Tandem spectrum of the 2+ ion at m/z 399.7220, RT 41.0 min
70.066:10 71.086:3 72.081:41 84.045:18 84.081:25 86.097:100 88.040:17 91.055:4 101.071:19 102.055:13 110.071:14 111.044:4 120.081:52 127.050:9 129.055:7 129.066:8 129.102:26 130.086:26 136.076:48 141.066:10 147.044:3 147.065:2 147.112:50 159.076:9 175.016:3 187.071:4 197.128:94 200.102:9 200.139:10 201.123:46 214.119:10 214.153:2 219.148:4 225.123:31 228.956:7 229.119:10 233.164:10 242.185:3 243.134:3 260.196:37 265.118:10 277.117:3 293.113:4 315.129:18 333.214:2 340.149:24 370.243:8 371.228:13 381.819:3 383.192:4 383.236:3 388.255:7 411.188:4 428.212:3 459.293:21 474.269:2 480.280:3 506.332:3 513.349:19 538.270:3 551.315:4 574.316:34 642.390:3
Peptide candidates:
- (pyro)-QLDAQIK | firm
PTMs: cyclisation to pyroglutamate on the N-terminus
Chemical formula: C35H59N9O12
Theoretical neutral mass: 797.4283 Da
Intensity explained: 66%
Backbone bonds with an ion: 5 of 6
Observed mass: 797.429 Da
Order not shown by the fragments: Q1-L2
Peak annotations: imm. L/I (86.097) | a2+ (197.128) | y1+ (147.112) | int LD-CO (201.123) | y2+ (260.196) | y5+ (574.316) | b2+ (225.123) | y1-NH3+ (130.086) | y1-H2O+ (129.102) | imm. K-NH3 (84.081) | b3+ (340.149) | y4+ (459.293) | imm. Q (101.071) | int DAQ (315.129) | a1+ (84.045) | imm. D (88.040) | y3-NH3+ (371.228) | int LD (229.119) | int DA-CO (159.076) | int AQ (200.102) | y3-H2O+ (370.243) | y3+ (388.255) | b4+ (411.188) | int DA (187.071) | a4+ (383.192) | y2-H2O+ (242.185) | int LDAQ (428.212)

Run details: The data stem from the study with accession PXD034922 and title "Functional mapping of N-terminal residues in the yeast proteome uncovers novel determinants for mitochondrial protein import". The specimen is from Saccharomyces cerevisiae. The sample: strain: BY4741; material: cells; genotype: ARD1-protein A tagged; treatment: bait Ard1p (NatA); extract: IgG affinity purification of translating ribosomes (sel-TRAP). The protease here was trypsin. Tandem mass spectra were obtained on Q Exactive by means of HCD fragmentation.